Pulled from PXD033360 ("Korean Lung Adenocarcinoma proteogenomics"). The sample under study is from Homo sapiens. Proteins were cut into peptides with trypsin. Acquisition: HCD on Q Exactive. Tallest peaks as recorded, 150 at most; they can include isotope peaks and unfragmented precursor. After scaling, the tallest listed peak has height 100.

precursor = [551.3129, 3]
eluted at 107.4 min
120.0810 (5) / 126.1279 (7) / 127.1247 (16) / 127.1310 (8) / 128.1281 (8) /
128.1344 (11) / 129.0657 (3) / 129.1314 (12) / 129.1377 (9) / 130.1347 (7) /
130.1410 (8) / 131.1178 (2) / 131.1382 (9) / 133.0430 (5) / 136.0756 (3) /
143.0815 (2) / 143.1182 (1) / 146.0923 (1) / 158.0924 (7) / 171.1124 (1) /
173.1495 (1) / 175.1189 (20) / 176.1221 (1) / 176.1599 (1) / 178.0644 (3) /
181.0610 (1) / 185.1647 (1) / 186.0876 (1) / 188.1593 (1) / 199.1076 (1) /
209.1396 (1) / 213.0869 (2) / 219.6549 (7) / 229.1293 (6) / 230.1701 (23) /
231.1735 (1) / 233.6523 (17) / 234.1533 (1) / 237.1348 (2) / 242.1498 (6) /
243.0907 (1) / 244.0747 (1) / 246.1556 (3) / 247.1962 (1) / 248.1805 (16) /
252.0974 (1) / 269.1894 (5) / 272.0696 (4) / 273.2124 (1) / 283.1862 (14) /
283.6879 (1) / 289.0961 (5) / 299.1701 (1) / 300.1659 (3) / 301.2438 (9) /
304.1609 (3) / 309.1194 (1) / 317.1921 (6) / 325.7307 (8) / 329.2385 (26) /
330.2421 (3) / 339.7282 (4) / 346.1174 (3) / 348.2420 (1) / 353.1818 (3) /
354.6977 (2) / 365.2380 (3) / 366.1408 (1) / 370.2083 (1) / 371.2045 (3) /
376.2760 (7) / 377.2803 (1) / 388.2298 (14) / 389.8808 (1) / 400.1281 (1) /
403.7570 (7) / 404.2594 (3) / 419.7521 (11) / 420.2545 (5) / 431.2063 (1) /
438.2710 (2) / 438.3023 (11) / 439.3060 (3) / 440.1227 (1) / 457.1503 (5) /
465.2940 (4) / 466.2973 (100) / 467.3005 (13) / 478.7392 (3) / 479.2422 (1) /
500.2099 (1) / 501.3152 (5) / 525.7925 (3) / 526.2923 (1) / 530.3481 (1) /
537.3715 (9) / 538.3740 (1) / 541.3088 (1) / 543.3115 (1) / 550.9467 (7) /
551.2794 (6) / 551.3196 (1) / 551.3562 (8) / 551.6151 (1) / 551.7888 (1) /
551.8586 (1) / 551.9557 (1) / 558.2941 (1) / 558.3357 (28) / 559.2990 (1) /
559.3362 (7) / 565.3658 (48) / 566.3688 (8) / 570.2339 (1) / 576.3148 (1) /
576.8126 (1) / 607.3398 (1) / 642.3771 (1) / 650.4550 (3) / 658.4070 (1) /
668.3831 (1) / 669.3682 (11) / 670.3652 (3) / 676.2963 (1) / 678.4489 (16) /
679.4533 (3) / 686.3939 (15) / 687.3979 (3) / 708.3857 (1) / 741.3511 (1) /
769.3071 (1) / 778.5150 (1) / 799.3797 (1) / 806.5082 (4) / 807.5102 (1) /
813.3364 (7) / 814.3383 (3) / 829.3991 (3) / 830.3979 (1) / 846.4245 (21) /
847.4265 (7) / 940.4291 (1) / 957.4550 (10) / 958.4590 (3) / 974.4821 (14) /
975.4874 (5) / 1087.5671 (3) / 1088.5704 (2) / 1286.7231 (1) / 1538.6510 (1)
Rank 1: [TMT6plex]-VHVIQC[Carbamidomethyl]QGLAAAR
Confidence: near certain, 99%
Modified residues: a TMT 6/10/11-plex tag on the N-terminus and carbamidomethylation on C6 | Molecular formula: C68[13C]4H123N22[15N]O19S | Precursor mass error: -1.3 ppm | Protein: Synaptotagmin-like protein 1 (SYTL1, Q8IYJ3) | Protein positions: 285-297 | Organism: Homo sapiens | Order not fixed by the main ion series: none
Fragment matches: [(175.1189, "y1"), (246.1556, "y2"), (317.1921, "y3"), (388.2298, "y4"), (501.3152, "y5"), (558.3357, "y6"), (686.3939, "y7"), (846.4245, "y8"), (974.4821, "y9"), (1087.5671, "y10"), (329.2385, "b1"), (466.2973, "b2"), (233.6523, "b2++"), (565.3658, "b3"), (283.1862, "b3++"), (678.4489, "b4"), (339.7282, "b4++"), (806.5082, "b5"), (403.7570, "b5++"), (576.3148, "b8++"), (158.0924, "y1-NH3"), (229.1293, "y2-NH3"), (300.1659, "y3-NH3"), (371.2045, "y4-NH3"), (541.3088, "y6-NH3"), (669.3682, "y7-NH3"), (829.3991, "y8-NH3"), (957.4550, "y9-NH3"), (301.2438, "a1"), (438.3023, "a2"), (537.3715, "a3"), (650.4550, "a4"), (778.5150, "a5"), (143.0815, "int AA"), (143.1182, "int GL-CO"), (171.1124, "int GL"), (186.0876, "int QG"), (209.1396, "int HV-CO"), (237.1348, "int HV"), (242.1498, "int IQ"), (289.0961, "int QC[Carbamidomethyl]"), (299.1701, "int QGL"), (346.1174, "int C[Carbamidomethyl]QG"), (370.2083, "int QGLA"), (133.0430, "immonium C(cam)"), (230.1701, "cleaved tag"), (126.1279, "reporter"), (127.1247, "reporter"), (127.1310, "reporter"), (128.1281, "reporter"), (128.1344, "reporter"), (129.1314, "reporter"), (129.1377, "reporter"), (130.1347, "reporter"), (130.1410, "reporter"), (131.1382, "reporter"), (176.1221, "y1 13C"), (231.1735, "cleaved tag 13C"), (234.1533, "b2++ 13C"), (283.6879, "b3++ 13C"), (330.2421, "b1 13C"), (404.2594, "b5++ 13C"), (439.3060, "a2 13C"), (467.3005, "b2 13C"), (538.3740, "a3 13C"), (559.3362, "y6 13C"), (566.3688, "b3 13C"), (576.8126, "b8++ 13C"), (670.3652, "y7-NH3 13C"), (679.4533, "b4 13C"), (687.3979, "y7 13C"), (807.5102, "b5 13C"), (830.3979, "y8-NH3 13C"), (847.4265, "y8 13C"), (958.4590, "y9-NH3 13C"), (975.4874, "y9 13C"), (1088.5704, "y10 13C")]